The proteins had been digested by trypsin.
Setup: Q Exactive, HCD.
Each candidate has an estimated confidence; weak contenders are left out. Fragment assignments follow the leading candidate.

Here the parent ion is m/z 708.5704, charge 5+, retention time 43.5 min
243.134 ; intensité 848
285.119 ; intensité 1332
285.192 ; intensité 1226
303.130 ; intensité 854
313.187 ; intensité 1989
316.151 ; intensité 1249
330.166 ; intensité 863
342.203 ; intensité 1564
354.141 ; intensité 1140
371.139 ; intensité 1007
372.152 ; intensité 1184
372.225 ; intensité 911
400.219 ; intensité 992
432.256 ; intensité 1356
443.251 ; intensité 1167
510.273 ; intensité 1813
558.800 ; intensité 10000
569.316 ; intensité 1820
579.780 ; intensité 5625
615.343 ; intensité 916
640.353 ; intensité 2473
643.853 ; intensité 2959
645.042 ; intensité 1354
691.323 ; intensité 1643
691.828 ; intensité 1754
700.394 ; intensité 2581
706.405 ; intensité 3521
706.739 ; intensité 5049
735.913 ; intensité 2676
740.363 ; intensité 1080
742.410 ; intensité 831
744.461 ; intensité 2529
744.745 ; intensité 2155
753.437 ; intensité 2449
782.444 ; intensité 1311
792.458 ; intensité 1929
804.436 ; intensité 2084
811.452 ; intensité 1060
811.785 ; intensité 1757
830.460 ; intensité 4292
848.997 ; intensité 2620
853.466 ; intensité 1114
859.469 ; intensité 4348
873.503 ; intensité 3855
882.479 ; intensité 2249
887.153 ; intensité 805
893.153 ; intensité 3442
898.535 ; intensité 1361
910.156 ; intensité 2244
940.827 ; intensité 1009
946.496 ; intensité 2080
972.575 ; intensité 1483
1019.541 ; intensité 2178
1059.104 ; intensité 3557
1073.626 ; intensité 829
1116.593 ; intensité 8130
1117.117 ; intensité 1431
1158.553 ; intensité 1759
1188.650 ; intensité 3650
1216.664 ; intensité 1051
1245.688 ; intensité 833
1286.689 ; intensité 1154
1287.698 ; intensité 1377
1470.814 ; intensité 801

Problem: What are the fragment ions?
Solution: y4 (432.256) | y5 +H (569.316) | y6 +A (640.353) | y7 +I (753.437) | y8 +E (882.479) | y9 +H (1019.541) | y9^2 (510.273) | y10 +P (1116.593) | y10^2 (558.800) | y11^2 +L (615.343) | y12 +G (1286.689) | y12^2 (643.853) | y13^2 +I (700.394) | y14 +A (1470.814) | y14^2 (735.913) | y15^2 +L (792.458) | y16^2 +L (848.997) | y17^2 +V (898.535) | y18^3 +H (645.042) | y20^2 +PS (1059.104) | y20^3 (706.405) | y21^3 +D (744.745) | y22^3 +L (782.444) | y23^3 +S (811.452) | y24^3 +G (830.460) | y25^3 +S (859.469) | y26^3 +T (893.153) | y27^3 +C[Carbamidomethyl] (946.496) | b4 (313.187) | b5 +S (400.219) | a4 (285.192) | a5 (372.225) | int. EI (243.134) | int. ASSG (303.130) | int. SLD (316.151) | y20^3 iso1 (706.739) | y23^3 iso1 (811.785) | y12 iso1 (1287.698)

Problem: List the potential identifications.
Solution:
  GIAASSGSAC[Carbamidomethyl]TSGSLDPSHVLLAIGLPHEIAHGSLR (prob. 99%)

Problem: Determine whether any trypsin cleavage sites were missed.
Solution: None.

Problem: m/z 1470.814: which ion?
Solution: m/z 1470.814: y14, the last 14 residues (AIGLPHEIAHGSLR), charge 1+.